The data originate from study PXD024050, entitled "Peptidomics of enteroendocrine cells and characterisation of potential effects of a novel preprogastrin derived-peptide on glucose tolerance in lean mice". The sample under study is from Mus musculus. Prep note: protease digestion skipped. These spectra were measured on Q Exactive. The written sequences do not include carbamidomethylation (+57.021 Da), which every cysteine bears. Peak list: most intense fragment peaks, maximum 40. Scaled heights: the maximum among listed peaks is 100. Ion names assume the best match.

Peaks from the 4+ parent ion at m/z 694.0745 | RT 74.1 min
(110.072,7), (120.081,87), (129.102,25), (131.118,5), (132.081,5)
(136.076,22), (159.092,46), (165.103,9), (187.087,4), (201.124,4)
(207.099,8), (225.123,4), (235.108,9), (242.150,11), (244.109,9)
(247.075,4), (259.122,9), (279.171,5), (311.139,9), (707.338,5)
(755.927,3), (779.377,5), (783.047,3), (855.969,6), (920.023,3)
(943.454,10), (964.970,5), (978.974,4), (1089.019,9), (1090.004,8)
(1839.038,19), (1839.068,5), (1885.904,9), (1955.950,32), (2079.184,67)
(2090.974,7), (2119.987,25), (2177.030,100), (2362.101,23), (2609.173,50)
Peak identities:
165.103 → y1 +F-[Amidated]
1885.904 → b15
943.454 → b15++
978.974 → b16++ +A
2119.987 → b17 +Y
707.338 → b17+++
2177.030 → b18 +G
1089.019 → b18++
2609.173 → b21 +WMD
201.124 → a2
235.108 → internal-AY
244.109 → internal-GW
247.075 → internal-MD
120.081 → immonium F
136.076 → immonium Y
159.092 → immonium W
Match: DLSKKQRPRMEEEEEAYGWMDF-[Amidated]
Probability correct: 0.60